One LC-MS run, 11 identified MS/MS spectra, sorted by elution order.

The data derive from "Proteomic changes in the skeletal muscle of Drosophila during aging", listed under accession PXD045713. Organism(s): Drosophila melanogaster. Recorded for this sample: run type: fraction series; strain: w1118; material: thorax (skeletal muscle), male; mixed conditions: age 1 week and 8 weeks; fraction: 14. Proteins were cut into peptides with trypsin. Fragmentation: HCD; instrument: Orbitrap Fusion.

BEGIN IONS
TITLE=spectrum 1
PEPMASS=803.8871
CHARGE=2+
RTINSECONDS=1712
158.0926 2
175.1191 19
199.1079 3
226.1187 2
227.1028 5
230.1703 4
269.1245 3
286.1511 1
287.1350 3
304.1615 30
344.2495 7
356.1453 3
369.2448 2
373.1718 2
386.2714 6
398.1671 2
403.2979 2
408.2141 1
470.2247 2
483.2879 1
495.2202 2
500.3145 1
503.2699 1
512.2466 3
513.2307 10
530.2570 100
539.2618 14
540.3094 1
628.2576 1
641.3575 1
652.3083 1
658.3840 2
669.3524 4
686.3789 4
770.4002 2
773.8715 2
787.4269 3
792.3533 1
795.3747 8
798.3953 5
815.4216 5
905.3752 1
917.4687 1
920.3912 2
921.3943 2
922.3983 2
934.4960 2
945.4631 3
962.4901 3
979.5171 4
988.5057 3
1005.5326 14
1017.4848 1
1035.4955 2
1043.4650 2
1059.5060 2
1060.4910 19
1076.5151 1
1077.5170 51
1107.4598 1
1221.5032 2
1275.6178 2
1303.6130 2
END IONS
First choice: (+229.16)-RNGEEFDPEER [99%]
Mods: a TMT 6/10/11-plex tag on the N-terminus | Organism: Drosophila melanogaster
Assignments:
530.2570: y4
1077.5170: b7
304.1615: y2
175.1191: y1
1060.4910: b7-NH3
539.2618: b7^2
513.2307: y4-NH3
795.3747: precursor-NH3^2
386.2714: b1
227.1028: int(PE)
815.4216: b5
798.3953: b5-NH3
686.3789: b4
230.1703: cleaved tag
669.3524: b4-NH3
356.1453: int(PEE)
287.1350: y2-NH3
962.4901: b6
945.4631: b6-NH3
512.2466: y4-H2O
787.4269: a5
199.1079: int(PE-CO)
1059.5060: b7-H2O
158.0926: y1-NH3
922.3983: y7 M+1
921.3943: y7
1275.6178: a9
934.4960: a6
1303.6130: b9
1221.5032: y10
658.3840: a4
500.3145: b2
483.2879: b2-NH3
408.2141: b5^2
286.1511: y2-H2O
792.3533: y6
540.3094: b3-NH3
652.3083: b9^2
628.2576: y5-NH3
1107.4598: y9

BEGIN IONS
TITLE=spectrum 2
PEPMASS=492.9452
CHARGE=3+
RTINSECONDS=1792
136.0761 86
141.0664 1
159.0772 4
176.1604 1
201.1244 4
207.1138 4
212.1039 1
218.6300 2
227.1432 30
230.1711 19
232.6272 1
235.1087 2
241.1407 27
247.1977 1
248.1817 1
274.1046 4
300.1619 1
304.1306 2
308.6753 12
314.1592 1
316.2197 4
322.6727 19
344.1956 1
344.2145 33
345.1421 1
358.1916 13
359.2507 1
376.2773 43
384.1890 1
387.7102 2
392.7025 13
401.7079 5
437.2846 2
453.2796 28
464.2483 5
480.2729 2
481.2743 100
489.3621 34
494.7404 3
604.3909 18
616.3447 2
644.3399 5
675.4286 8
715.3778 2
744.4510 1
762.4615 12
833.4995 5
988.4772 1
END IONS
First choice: (+229.16)-NHYASADIK(+229.16) [99%]
Mods: a TMT 6/10/11-plex tag on the N-terminus and a TMT 6/10/11-plex tag on K9
Assignments:
481.2743: b2
136.0761: immonium Y
376.2773: y1
489.3621: y2
344.2145: b1
453.2796: a2
241.1407: b2^2
322.6727: b3^2
230.1711: cleaved tag
604.3909: y3
358.1916: b4^2
392.7025: b5-H2O^2
762.4615: y5
675.4286: y4
644.3399: b3
464.2483: b2-NH3
833.4995: y6
401.7079: b5^2
207.1138: int(YA-CO)
159.0772: int(AS)
274.1046: int(SAD)
316.2197: a1
494.7404: b7^2
616.3447: a3
235.1087: int(YA)
715.3778: b4
345.1421: int(ASAD)
744.4510: y5-H2O
988.4772: b7
314.1592: b3-NH3^2
359.2507: y1-NH3
232.6272: b2-NH3^2
141.0664: int(AS-H2O)

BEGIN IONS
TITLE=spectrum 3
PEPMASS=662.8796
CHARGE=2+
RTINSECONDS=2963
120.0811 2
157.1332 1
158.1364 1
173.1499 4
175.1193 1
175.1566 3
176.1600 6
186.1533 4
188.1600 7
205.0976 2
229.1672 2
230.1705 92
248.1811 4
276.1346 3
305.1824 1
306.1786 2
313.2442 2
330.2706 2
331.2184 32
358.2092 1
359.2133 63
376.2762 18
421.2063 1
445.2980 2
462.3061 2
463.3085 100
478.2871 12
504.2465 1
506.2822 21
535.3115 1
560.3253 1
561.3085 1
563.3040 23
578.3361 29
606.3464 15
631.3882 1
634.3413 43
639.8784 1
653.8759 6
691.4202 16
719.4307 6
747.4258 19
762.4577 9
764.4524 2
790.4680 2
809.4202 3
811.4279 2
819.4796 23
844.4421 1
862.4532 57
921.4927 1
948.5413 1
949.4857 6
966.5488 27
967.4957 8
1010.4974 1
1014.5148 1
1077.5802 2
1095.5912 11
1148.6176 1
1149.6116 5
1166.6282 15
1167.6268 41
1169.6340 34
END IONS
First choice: (+229.16)-EFGAIDSK(+229.16) [99%]
Mods: a TMT 6/10/11-plex tag on the N-terminus and a TMT 6/10/11-plex tag on K8 | Organism: Drosophila melanogaster
Assignments:
463.3085: y2
230.1705: cleaved tag
359.2133: b1
862.4532: b6
634.3413: b4
331.2184: a1
578.3361: y3
966.5488: y7
563.3040: b3
819.4796: y6
506.2822: b2
747.4258: b5
376.2762: y1
691.4202: y4
606.3464: a4
478.2871: a2
762.4577: y5
653.8759: precursor-H2O^2
949.4857: b7
719.4307: a5
276.1346: int(FGA)
445.2980: y2-H2O
205.0976: int(FG)
120.0811: immonium F
535.3115: a3
561.3085: y3-NH3
844.4421: b6-H2O
921.4927: a7
560.3253: y3-H2O
948.5413: y7-H2O

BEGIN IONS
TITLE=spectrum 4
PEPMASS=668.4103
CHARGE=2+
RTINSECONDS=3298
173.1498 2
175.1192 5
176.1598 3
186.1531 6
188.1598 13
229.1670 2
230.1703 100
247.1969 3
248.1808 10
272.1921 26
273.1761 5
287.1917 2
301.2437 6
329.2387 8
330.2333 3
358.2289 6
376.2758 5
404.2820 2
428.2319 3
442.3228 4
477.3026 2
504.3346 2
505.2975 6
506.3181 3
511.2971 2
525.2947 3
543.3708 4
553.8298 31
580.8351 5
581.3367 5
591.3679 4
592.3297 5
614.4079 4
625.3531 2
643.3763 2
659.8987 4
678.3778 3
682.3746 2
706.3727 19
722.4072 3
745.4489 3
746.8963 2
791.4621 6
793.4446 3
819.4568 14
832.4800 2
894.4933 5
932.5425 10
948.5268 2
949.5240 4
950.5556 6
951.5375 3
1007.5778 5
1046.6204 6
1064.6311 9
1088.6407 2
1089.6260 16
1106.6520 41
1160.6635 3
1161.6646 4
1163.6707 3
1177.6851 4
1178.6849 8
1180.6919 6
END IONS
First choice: (+229.16)-VLTAMSQK(+229.16) [90%]
Mods: a TMT 6/10/11-plex tag on the N-terminus and a TMT 6/10/11-plex tag on K8 | Organism: Drosophila melanogaster
Assignments:
230.1703: cleaved tag
329.2387: b1
301.2437: a1
376.2758: y1
1007.5778: y7
894.4933: y6
442.3228: b2
591.3679: y3
614.4079: b4
543.3708: b3
659.8987: precursor-NH3^2
793.4446: y5
722.4072: y4
745.4489: b5
504.3346: y2
832.4800: b6

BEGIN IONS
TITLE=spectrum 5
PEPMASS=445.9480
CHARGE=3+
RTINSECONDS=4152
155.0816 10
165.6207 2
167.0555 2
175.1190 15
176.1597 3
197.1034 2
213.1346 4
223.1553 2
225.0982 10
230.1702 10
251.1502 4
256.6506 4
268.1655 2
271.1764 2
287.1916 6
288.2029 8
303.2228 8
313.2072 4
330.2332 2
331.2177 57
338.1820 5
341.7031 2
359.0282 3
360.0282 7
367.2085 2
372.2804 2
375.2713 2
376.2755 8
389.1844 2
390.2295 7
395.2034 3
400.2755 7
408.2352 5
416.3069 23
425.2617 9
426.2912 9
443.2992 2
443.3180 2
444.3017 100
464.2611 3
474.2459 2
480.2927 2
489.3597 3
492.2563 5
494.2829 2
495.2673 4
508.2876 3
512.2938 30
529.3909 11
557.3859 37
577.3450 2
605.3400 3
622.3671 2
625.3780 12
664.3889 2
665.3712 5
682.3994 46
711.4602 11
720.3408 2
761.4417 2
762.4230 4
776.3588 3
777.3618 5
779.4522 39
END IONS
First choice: (+229.16)-TLIPGLSHLR [99%]
Mods: a TMT 6/10/11-plex tag on the N-terminus | Organism: Drosophila melanogaster
Assignments:
444.3017: b2
331.2177: b1
682.3994: y6
779.4522: y7
557.3859: b3
512.2938: y4
416.3069: a2
175.1190: y1
625.3780: y5
711.4602: b5
529.3909: a3
230.1702: cleaved tag
155.0816: int(PG)
225.0982: int(SH)
425.2617: y3
426.2912: b2-H2O
288.2029: y2
303.2228: a1
390.2295: y7^2
408.2352: y3-NH3
338.1820: int(LSH)
492.2563: int(PGLSH)
665.3712: y6-NH3
213.1346: y3^2
762.4230: y7-NH3
495.2673: y4-NH3
256.6506: y4^2
251.1502: int(HL)
605.3400: int(PGLSHL)
395.2034: int(GLSH)
761.4417: y7-H2O
664.3889: y6-H2O
271.1764: y2-NH3
223.1553: int(HL-CO)
341.7031: y6^2
197.1034: int(SH-CO)
268.1655: int(IPG)
494.2829: y4-H2O

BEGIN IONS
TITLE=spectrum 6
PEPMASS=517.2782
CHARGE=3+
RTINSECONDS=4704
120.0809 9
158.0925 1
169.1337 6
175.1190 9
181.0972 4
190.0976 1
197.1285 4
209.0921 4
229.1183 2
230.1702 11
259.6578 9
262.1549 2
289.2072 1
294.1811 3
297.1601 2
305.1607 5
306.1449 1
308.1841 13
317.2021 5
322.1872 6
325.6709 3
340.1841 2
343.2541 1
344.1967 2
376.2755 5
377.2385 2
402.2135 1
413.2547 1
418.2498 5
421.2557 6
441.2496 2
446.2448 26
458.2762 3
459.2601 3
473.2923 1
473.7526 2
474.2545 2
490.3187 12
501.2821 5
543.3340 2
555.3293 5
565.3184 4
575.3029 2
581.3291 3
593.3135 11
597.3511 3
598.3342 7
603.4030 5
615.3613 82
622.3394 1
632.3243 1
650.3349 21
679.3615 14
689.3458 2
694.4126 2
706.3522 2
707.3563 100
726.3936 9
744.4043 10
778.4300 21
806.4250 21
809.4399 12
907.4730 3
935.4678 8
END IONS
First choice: (+229.16)-SEFGGVEPPVFR [99%]
Mods: a TMT 6/10/11-plex tag on the N-terminus | Organism: Drosophila melanogaster
Assignments:
707.3563: b5
615.3613: y5
446.2448: b2
650.3349: b4
806.4250: b6
778.4300: a6
679.3615: a5
308.1841: y5^2
230.1702: cleaved tag
593.3135: b3
744.4043: y6
175.1190: y1
120.0809: immonium F
259.6578: y4^2
726.3936: y6-H2O
935.4678: b7
598.3342: y5-NH3
169.1337: int(PV-CO)
322.1872: y2
421.2557: y3
501.2821: y4-NH3
305.1607: y2-NH3
317.2021: b1
418.2498: a2
565.3184: a3
197.1285: int(PV)
294.1811: int(PPV)
907.4730: a7
441.2496: int(PPVF)
689.3458: b5-H2O
575.3029: b3-H2O
229.1183: int(VE)
344.1967: int(PVF)
158.0925: y1-NH3
632.3243: b4-H2O
622.3394: a4
289.2072: a1

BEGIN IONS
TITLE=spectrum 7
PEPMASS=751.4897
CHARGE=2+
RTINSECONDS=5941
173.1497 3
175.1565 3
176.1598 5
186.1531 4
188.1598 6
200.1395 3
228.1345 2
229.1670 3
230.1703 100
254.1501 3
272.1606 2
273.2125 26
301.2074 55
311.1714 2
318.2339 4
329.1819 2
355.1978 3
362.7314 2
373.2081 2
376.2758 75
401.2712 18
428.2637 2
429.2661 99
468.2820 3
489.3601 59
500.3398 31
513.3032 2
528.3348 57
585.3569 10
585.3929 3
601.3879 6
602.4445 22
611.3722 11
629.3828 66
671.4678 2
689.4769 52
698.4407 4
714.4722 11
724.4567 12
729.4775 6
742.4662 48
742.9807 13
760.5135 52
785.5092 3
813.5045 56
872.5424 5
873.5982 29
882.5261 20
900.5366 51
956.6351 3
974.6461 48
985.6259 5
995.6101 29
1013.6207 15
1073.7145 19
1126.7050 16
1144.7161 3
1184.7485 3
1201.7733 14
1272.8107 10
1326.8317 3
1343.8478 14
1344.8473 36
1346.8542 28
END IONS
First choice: (+229.16)-AQVTLASILK(+229.16) [99%]
Mods: a TMT 6/10/11-plex tag on the N-terminus and a TMT 6/10/11-plex tag on K10
Assignments:
230.1703: cleaved tag
429.2661: b2
376.2758: y1
629.3828: b4
489.3601: y2
528.3348: b3
813.5045: b6
301.2074: b1
760.5135: y5
689.4769: y4
900.5366: b7
742.4662: b5
974.6461: y7
500.3398: a3
995.6101: b8-H2O
873.5982: y6
273.2125: a1
602.4445: y3
882.5261: b7-H2O
1073.7145: y8
401.2712: a2
1126.7050: b9
1013.6207: b8
1201.7733: y9
742.9807: precursor-NH3^2
724.4567: b5-H2O
611.3722: b4-H2O
714.4722: a5
601.3879: y9^2
872.5424: a7
985.6259: a8
785.5092: a6
1184.7485: y9-NH3
254.1501: int(LAS-H2O)
956.6351: y7-H2O
200.1395: int(QV-CO)
671.4678: y4-H2O
228.1345: int(QV)
311.1714: int(QVT-H2O)
329.1819: int(QVT)
373.2081: int(TLAS)
272.1606: int(LAS)

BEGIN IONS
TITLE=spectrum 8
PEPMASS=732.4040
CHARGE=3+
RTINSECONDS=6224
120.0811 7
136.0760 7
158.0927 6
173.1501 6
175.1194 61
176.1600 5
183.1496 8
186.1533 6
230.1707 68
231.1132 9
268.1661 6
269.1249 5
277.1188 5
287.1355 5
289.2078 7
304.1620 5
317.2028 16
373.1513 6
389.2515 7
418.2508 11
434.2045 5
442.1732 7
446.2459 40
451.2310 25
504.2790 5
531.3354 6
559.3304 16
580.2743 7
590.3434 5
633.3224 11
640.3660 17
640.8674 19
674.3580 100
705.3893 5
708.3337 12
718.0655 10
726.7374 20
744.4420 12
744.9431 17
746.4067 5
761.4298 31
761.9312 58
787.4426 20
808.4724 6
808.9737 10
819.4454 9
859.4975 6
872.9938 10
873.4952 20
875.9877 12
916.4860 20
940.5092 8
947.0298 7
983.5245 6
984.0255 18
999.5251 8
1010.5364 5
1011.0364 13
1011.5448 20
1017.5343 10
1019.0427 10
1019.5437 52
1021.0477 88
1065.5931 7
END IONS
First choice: (+229.16)-SEIDLETIK(+229.16)QEFER [99%]
Mods: a TMT 6/10/11-plex tag on the N-terminus and a TMT 6/10/11-plex tag on K9
Assignments:
674.3580: b4
230.1707: cleaved tag
175.1194: y1
761.9312: y10^2 M+1
446.2459: b2
761.4298: y10^2
451.2310: y3
787.4426: b5
916.4860: b6
726.7374: precursor-NH3^3
873.4952: b11^2 M+1
640.8674: y8^2 M+1
744.9431: b9^2 M+1
640.3660: y8^2
559.3304: b3
317.2028: b1
744.4420: b9^2
708.3337: y5
418.2508: a2
872.9938: b11^2
1017.5343: b7
808.9737: b10^2 M+1
999.5251: b7-H2O
289.2078: a1
1065.5931: y6
120.0811: immonium F
580.2743: y4
808.4724: b10^2
158.0927: y1-NH3
531.3354: a3
434.2045: y3-NH3
287.1355: y2-NH3
304.1620: y2
277.1188: int(EF)

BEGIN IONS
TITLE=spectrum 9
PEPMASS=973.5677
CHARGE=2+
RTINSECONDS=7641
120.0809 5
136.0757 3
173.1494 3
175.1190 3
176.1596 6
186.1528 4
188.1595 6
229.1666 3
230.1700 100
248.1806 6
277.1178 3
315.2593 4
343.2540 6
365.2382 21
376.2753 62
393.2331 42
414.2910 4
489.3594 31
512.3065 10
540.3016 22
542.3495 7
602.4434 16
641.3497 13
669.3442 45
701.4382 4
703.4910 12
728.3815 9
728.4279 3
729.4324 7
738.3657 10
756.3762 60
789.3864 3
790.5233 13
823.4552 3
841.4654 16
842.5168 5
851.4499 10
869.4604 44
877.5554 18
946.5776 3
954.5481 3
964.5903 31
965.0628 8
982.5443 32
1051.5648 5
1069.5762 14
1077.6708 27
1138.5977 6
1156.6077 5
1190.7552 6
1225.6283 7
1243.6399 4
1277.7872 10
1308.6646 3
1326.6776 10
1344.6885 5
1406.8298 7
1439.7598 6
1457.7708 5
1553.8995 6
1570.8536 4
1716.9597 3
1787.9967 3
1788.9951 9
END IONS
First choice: (+229.16)-YFESILSSSTLLK(+229.16) [99%]
Mods: a TMT 6/10/11-plex tag on the N-terminus and a TMT 6/10/11-plex tag on K13
Assignments:
230.1700: cleaved tag
376.2753: y1
756.3762: b4
669.3442: b3
869.4604: b5
393.2331: b1
982.5443: b6
489.3594: y2
964.5903: y7
1077.6708: y8
540.3016: b2
365.2382: a1
877.5554: y6
841.4654: a5
602.4434: y3
1069.5762: b7
790.5233: y5
641.3497: a3
703.4910: y4
1277.7872: y10
1326.6776: b10-H2O
851.4499: b5-H2O
738.3657: b4-H2O
512.3065: a2
728.3815: a4
1406.8298: y11
1225.6283: b9-H2O
1553.8995: y12
1138.5977: b8-H2O
1439.7598: b11-H2O
1190.7552: y9
120.0809: immonium F
1156.6077: b8
1051.5648: b7-H2O
1457.7708: b11
1344.6885: b10
1243.6399: b9
1570.8536: b12
954.5481: a6
277.1178: int(FE)
136.0757: immonium Y
946.5776: y7-H2O

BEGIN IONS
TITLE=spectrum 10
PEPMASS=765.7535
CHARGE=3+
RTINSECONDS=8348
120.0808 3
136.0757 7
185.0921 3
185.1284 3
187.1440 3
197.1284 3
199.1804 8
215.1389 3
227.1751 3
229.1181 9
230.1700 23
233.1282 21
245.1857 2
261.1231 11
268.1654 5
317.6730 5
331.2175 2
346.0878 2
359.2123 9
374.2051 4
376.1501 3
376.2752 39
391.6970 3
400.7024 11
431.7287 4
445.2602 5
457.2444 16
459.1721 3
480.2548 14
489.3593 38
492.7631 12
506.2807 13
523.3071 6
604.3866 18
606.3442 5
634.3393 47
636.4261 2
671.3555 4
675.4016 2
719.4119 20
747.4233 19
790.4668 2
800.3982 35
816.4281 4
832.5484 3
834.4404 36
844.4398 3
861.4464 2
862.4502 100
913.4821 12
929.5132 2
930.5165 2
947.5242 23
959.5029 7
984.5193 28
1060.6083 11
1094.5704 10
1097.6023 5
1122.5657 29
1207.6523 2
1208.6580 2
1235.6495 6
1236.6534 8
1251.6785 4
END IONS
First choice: (+229.16)-EFQIDPYIILDDDLK(+229.16) [99%]
Mods: a TMT 6/10/11-plex tag on the N-terminus and a TMT 6/10/11-plex tag on K15 | Organism: Drosophila melanogaster
Assignments:
862.4502: b5
634.3393: b3
376.2752: y1
489.3593: y2
834.4404: y5
1122.5657: b7
230.1700: cleaved tag
947.5242: y6
233.1282: int(PY-CO)
719.4119: y4
747.4233: b4
604.3866: y3
506.2807: b2
261.1231: int(PY)
1060.6083: y7
1094.5704: a7
359.2123: b1
229.1181: int(ID)
199.1804: int(II-CO)
1236.6534: b8 M+1
136.0757: immonium Y
959.5029: b6
1235.6495: b8
606.3442: a3
374.2051: int(PYI)
816.4281: y5-H2O
227.1751: int(II)
120.0808: immonium F
459.1721: int(LDDD)
844.4398: b5-H2O
376.1501: int(DPY)
331.2175: a1
930.5165: y6-H2O M+1
929.5132: y6-H2O
1208.6580: a8 M+1
346.0878: int(DDD)
245.1857: y2^2
1207.6523: a8

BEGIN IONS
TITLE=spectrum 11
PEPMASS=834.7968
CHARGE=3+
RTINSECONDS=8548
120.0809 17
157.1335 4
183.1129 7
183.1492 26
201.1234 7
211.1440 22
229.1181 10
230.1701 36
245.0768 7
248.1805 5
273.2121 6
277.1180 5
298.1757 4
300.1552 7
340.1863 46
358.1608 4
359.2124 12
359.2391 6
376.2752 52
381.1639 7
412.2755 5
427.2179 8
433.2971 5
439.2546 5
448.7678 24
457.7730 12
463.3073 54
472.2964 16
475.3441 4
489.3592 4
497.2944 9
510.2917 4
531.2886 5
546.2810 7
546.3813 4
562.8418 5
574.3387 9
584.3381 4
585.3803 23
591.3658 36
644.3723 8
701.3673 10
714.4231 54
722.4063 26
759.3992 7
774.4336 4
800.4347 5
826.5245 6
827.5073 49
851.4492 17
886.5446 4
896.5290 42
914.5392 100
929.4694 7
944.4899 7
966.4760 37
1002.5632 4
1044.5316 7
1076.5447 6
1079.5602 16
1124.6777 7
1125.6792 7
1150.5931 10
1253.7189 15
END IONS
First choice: (+229.16)-EIIELSPIEVAIDEMQSK(+229.16) [99%]
Mods: a TMT 6/10/11-plex tag on the N-terminus and a TMT 6/10/11-plex tag on K18 | Organism: Drosophila melanogaster
Assignments:
914.5392: b6
463.3073: y2
714.4231: b4
376.2752: y1
827.5073: b5
340.1863: int(PIE)
896.5290: b6-H2O
966.4760: y6
230.1701: cleaved tag
591.3658: y3
722.4063: y4
183.1492: int(PI-CO)
585.3803: b3
211.1440: int(PI)
851.4492: y5
1079.5602: y7
472.2964: b2
1253.7189: b9
359.2124: b1
229.1181: int(EV)
1150.5931: y8
574.3387: y3-NH3
427.2179: int(ELSP)
201.1234: int(LS)
1125.6792: b8 M+1
300.1552: int(EVA)
1124.6777: b8
245.0768: int(DE)
183.1129: int(LS-H2O)
439.2546: int(PIEV)
886.5446: a6
510.2917: int(PIEVA)
298.1757: int(LSP)
358.1608: int(IDE)